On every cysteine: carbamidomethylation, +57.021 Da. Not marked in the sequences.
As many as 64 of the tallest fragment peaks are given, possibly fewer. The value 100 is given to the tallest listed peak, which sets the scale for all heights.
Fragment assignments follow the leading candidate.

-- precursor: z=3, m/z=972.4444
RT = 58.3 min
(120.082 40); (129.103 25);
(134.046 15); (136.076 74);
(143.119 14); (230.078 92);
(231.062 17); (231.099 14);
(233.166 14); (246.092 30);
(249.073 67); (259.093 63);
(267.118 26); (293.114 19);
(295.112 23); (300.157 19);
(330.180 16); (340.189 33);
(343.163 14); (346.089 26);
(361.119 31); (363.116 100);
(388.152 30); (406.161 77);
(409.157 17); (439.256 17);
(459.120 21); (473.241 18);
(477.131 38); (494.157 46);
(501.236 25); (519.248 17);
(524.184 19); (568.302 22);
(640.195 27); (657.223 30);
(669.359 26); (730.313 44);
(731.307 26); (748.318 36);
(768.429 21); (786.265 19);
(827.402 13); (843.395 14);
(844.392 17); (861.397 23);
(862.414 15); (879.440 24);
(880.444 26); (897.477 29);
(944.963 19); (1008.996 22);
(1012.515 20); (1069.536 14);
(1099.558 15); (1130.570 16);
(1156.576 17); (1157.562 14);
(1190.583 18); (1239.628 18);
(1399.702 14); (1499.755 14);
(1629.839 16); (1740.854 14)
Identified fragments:
134.046	y1+
249.073	y2+
363.116	y3+
494.157	y4+
657.223	y5+
786.265	y6+
259.093	b2+
406.161	b3+
519.248	b4+
748.318	b6+
861.397	b7+
1190.583	b11+
879.440	b16++
944.963	b17++
1008.996	b19++
231.062	y2-H2O+
346.089	y3-NH3+
477.131	y4-NH3+
640.195	y5-NH3+
388.152	b3-H2O+
501.236	b4-H2O+
730.313	b6-H2O+
843.395	b7-H2O+
1740.854	b16-NH3+
231.099	a2+
230.078	int ND
246.092	int MN
267.118	int YM-CO
293.114	int EY
295.112	int YM
300.157	int GIE
330.180	int SGGK
340.189	int PLE
343.163	int IND
361.119	int MND
409.157	int YMN
439.256	int PLEV
524.184	int YMND
568.302	int PLEVE
120.082	F immonium
136.076	Y immonium
Likeliest peptide: EEFINDISGGKPLEVEMAGIEYMNDD, probability 99%
Elemental formula: C125H191N29O47S2 | Monoisotopic mass: 2914.2889 Da | Bond coverage: 15 of 25 | Protein: Activating signal cointegrator 1 complex subunit 1 (ASCC1, Q8N9N2) | Protein positions: 233-258 | Protein's organism: Homo sapiens | Precursor neutral mass: 2914.311 Da | Order not shown by the fragments: N5-D6, S8-K11, P12-E16, A18-G19

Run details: Taxon: Homo sapiens. Fragmentation = HCD.